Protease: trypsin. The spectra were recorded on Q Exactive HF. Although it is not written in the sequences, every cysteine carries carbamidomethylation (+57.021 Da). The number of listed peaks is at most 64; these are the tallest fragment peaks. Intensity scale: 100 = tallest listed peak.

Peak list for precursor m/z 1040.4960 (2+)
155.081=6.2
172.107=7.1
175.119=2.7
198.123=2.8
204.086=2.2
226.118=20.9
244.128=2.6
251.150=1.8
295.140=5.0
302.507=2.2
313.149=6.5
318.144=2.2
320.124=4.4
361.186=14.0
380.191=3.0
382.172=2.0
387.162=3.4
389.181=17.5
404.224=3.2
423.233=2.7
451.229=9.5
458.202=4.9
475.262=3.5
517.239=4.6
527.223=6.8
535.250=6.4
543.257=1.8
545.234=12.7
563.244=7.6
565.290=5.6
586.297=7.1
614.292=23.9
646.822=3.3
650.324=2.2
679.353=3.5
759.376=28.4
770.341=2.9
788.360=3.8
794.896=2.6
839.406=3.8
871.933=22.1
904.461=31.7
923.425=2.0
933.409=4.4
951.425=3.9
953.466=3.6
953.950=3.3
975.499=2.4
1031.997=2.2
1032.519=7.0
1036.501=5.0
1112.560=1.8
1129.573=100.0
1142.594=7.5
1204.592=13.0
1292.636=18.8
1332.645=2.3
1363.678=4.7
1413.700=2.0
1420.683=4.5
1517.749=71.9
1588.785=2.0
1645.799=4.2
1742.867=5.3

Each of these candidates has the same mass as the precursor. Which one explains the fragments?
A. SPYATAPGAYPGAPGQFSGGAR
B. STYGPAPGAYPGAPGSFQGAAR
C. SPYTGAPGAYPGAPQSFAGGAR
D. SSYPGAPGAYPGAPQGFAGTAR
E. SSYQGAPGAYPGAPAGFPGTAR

Answer: D, SSYPGAPGAYPGAPQGFAGTAR.

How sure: 99%
Fragment assignments: 155.081 int PG, 175.119 y1, 198.123 int PQ-CO, 226.118 int PQ, 318.144 int YPG, 320.124 b3-H2O, 380.191 int PGAPG, 389.181 int YPGA, 404.224 y4, 451.229 int PGAPQ, 475.262 y5, 535.250 a6, 543.257 int PGAYPG, 545.234 b6-H2O, 563.244 b6, 565.290 y12++, 646.822 y13++, 679.353 y7, 759.376 y16++, 770.341 b9-H2O, 788.360 b9, 794.896 y17++, 871.933 y19++, 904.461 y9, 923.425 a10, 933.409 b10-H2O, 951.425 b10, 953.466 y20++, 975.499 y10, 1032.519 y11, 1129.573 y12, 1292.636 y13, 1363.678 y14, 1420.683 y15, 1517.749 y16, 1588.785 y17, 1645.799 y18, 1742.867 y19